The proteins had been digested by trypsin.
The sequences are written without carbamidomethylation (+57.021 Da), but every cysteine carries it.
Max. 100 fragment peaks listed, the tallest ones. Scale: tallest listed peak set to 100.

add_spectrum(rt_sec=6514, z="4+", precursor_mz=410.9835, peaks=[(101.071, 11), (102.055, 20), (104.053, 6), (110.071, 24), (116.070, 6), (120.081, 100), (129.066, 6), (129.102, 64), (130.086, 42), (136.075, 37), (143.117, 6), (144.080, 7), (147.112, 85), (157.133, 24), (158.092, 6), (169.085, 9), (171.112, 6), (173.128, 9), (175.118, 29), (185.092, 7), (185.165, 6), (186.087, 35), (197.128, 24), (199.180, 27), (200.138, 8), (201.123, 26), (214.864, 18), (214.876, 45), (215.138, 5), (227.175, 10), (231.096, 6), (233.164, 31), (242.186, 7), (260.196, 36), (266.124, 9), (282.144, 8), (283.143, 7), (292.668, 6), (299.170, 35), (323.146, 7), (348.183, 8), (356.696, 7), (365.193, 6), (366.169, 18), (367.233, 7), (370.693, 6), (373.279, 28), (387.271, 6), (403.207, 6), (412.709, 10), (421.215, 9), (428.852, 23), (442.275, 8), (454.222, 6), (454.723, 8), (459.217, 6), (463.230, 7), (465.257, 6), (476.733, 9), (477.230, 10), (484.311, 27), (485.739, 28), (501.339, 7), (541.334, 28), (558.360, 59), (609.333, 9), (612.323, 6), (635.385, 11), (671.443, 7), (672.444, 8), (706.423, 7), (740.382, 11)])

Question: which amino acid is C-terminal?
Lysine (K).

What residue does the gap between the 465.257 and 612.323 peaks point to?
The distance between the peaks is 147.066, which fits the residue mass of phenylalanine (F), 147.068.

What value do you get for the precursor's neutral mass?
1639.905 Da, i.e. (m/z − 1.00728) × 4.

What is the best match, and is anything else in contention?
AKHQFQTEIGQLLK - 99%

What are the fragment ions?
101.071 = immonium Q; 102.055 = immonium E; 110.071 = immonium H; 120.081 = immonium F; 129.102 = y1-H2O; 130.086 = y1-NH3; 143.117 = internal IG-CO; 147.112 = y1; 158.092 = internal GQ-CO; 171.112 = internal IG; 186.087 = internal GQ; 199.180 = internal LL-CO; 200.138 = b2; 227.175 = internal LL; 231.096 = internal TE; 242.186 = y2-H2O; 260.196 = y2; 266.124 = internal HQ; 299.170 = internal IGQ; 370.693 = b6 2+; 373.279 = y3; 412.709 = b7-NH3 2+; 421.215 = b7 2+; 465.257 = b4; 476.733 = b8-H2O 2+; 477.230 = b8-NH3 2+; 484.311 = y4-NH3; 485.739 = b8 2+; 501.339 = y4; 541.334 = y5-NH3; 558.360 = y5; 612.323 = b5; 671.443 = y6; 740.382 = b6

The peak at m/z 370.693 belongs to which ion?
The ion at m/z 370.693 is b6 2+, corresponding to the first 6 residues (AKHQFQ), charge 2+.